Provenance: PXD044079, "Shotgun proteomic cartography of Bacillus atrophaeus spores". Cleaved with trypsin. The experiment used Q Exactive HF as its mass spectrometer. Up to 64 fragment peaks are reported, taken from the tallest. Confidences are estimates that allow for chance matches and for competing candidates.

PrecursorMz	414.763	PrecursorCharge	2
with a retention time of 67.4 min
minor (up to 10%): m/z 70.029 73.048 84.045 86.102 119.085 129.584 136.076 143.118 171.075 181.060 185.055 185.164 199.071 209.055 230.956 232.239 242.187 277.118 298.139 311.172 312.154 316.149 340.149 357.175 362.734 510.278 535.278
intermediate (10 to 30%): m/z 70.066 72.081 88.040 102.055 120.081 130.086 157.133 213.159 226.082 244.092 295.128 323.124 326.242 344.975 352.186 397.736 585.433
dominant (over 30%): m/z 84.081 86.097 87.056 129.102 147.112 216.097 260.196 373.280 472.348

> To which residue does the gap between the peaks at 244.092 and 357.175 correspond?
The spacing of 113.083 matches leucine or isoleucine (L/I), whose residue mass is 113.084.

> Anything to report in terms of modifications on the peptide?
The answer is no.

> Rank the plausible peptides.
NEIVLLK
Assignment confidence: 99%

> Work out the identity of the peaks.
imm. V = 72.081, imm. E-H2O = 84.045, imm. K-NH3 = 84.081, imm. L/I = 86.097, a1 = 87.056, imm. E = 102.055, y1-H2O = 129.102, y1-NH3 = 130.086, y1 = 147.112, internal IV-CO = 185.164, internal IV = 213.159, a2 = 216.097, b2-H2O = 226.082, y2-H2O = 242.187, b2 = 244.092, y2 = 260.196, internal IVL = 326.242, b3-NH3 = 340.149, b3 = 357.175, y3 = 373.280, y4 = 472.348, y5 = 585.433